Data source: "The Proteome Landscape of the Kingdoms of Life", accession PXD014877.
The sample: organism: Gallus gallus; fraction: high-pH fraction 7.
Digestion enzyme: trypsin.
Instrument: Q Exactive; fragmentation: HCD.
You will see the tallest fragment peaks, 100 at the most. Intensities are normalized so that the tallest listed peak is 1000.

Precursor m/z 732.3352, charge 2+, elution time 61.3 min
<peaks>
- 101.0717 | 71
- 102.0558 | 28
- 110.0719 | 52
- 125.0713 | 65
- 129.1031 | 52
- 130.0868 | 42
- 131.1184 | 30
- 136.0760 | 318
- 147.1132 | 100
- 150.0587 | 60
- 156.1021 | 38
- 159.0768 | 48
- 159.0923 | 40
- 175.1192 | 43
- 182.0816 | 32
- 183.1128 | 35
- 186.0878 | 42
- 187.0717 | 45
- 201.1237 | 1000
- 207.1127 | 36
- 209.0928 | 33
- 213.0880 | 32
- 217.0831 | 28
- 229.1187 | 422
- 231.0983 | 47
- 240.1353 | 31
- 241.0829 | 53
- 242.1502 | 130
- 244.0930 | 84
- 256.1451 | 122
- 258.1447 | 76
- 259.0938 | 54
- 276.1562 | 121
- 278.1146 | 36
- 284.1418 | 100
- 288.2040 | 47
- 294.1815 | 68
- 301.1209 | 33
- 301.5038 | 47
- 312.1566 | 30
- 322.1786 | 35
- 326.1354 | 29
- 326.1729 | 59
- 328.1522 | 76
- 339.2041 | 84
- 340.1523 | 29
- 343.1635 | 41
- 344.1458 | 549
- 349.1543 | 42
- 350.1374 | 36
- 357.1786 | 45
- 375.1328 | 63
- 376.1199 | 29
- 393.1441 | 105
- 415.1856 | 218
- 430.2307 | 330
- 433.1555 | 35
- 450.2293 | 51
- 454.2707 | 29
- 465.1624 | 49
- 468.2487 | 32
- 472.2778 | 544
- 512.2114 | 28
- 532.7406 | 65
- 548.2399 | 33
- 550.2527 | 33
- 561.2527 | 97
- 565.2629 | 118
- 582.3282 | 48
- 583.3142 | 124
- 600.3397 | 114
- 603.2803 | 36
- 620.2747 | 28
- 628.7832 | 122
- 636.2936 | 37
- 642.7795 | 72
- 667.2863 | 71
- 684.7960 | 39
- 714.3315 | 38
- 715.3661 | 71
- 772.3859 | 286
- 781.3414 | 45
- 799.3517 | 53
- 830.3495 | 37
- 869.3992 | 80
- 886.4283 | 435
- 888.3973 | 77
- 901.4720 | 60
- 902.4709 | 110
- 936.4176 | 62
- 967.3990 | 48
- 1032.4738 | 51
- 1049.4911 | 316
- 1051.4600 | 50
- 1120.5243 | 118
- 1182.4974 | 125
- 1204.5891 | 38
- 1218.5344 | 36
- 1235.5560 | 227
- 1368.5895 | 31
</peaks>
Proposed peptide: DIN(+0.98)AYNGDQPVEK (prob. 99%)
Formula: C62H94N16O25; Share of listed intensity explained: 60%; Cleavages seen: 10 of 12; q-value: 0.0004; Stretches of unproven order: D1-I2, P10-V11
Matched peaks: 101.0717 -> imm Q; 102.0558 -> imm E; 129.1031 -> y1-18; 130.0868 -> y1-17; 136.0760 -> imm Y; 147.1132 -> y1; 159.0768 -> internal N(+0.98)A-28; 187.0717 -> internal N(+0.98)A; 201.1237 -> a2; 229.1187 -> b2; 244.0930 -> internal DQ; 258.1447 -> y2-18; 276.1562 -> y2; 278.1146 -> internal YN; 326.1354 -> b3-18; 326.1729 -> internal PVE; 344.1458 -> b3; 349.1543 -> internal AYN; 350.1374 -> internal N(+0.98)AY; 415.1856 -> b4; 454.2707 -> y4-18; 472.2778 -> y4; 582.3282 -> y5-18; 583.3142 -> y5-17; 600.3397 -> y5; 715.3661 -> y6; 772.3859 -> y7; 869.3992 -> y8-17; 886.4283 -> y8; 1032.4738 -> y9-17; 1049.4911 -> y9; 1120.5243 -> y10; 1218.5344 -> y11-17; 1235.5560 -> y11